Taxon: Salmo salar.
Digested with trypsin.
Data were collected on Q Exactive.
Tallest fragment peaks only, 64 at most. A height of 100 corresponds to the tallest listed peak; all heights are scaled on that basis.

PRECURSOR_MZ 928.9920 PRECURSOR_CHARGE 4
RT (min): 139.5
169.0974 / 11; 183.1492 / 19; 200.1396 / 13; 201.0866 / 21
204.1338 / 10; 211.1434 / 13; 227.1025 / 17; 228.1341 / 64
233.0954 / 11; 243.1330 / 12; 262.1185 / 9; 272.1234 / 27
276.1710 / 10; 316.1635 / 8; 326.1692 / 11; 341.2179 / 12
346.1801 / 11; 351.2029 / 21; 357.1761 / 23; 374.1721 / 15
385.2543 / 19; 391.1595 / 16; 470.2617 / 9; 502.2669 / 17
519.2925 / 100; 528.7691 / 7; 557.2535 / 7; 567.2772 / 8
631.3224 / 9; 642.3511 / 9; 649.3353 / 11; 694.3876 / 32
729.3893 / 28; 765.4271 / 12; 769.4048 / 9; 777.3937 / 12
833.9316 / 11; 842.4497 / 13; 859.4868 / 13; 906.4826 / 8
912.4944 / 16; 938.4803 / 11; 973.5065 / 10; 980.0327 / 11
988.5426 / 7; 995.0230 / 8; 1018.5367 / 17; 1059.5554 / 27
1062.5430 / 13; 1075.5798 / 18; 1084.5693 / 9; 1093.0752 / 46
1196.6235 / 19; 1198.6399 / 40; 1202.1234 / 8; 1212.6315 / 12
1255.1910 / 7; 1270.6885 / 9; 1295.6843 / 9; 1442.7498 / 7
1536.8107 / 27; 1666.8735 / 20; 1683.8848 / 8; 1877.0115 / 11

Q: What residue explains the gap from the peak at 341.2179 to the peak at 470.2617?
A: Here the gap is 129.0438, a match for glutamate (E) with its residue mass of 129.0426.

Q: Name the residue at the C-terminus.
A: The residue is lysine (K).

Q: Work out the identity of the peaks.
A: {"y2": 204.13, "y3": 351.20, "y5": 519.29, "y9": 988.54, "y10": 1075.58, "y11": 1212.63, "y14": 1536.81, "y15": 1683.88, "y15(2+)": 842.45, "y16(2+)": 906.48, "y17(2+)": 980.03, "y19(2+)": 1093.08, "b2": 228.13, "b3": 341.22, "b4": 470.26, "b8": 973.51, "y5-NH3": 502.27, "y15-NH3": 1666.87, "y15-NH3(2+)": 833.93, "y19-NH3(2+)": 1084.57, "b5-NH3": 567.28, "a2": 200.14, "int. PA": 169.10, "int. LP-CO": 183.15, "int. LP": 211.14, "int. PE": 227.10, "int. TM": 233.10, "int. LE": 243.13, "int. NF": 262.12, "int. FK": 276.17, "int. PAF": 316.16, "int. ITM": 346.18, "int. NLE": 357.18, "int. PEF": 374.17, "int. ENF": 391.16, "int. PEFKF": 649.34}

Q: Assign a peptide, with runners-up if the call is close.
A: LNLENFEITMLPIPEFKFPQVHSEVQIPAFGK
Confidence: 99%

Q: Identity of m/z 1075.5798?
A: The peak at m/z 1075.5798 is the ion y10, which here means the last 10 residues (SEVQIPAFGK), charge 1+.